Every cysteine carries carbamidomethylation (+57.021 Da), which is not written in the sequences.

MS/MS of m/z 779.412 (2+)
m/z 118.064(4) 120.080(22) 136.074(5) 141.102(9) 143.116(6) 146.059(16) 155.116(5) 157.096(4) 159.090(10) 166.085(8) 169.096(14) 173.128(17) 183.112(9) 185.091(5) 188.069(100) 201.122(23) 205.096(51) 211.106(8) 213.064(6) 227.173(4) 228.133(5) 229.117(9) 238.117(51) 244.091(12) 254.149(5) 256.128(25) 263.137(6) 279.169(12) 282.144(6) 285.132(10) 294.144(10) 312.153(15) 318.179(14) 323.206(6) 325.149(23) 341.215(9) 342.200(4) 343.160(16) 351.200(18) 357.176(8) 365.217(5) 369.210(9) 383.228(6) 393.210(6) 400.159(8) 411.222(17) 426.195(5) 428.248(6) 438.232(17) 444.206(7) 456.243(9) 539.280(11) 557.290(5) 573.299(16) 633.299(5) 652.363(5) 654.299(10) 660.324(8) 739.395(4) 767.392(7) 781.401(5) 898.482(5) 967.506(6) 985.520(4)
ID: EVTVQDLLSPASIW - probable
Elemental formula: C71H112N16O23
Matched intensity: 46%
Bonds covered: 6 of 13
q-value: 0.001
Matched peaks: {"159.090": "imm. W", "201.122": "a2", "205.096": "y1", "211.106": "b2-H2O", "229.117": "b2", "238.117": "internal SPA-H2O", "256.128": "internal SPA", "312.153": "b3-H2O", "318.179": "y2", "342.200": "internal DLL", "343.160": "internal VQD", "357.176": "internal QDL", "369.210": "internal LSPA", "411.222": "b4-H2O", "428.248": "internal VTVQ", "444.206": "internal TVQD", "456.243": "internal VQDL", "539.280": "b5-H2O", "557.290": "b5", "573.299": "y5", "654.299": "b6-H2O", "660.324": "y6", "767.392": "b7-H2O", "898.482": "b8", "967.506": "b9-H2O", "985.520": "b9"}

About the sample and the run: Protease: trypsin. Which fragmentation method? HCD.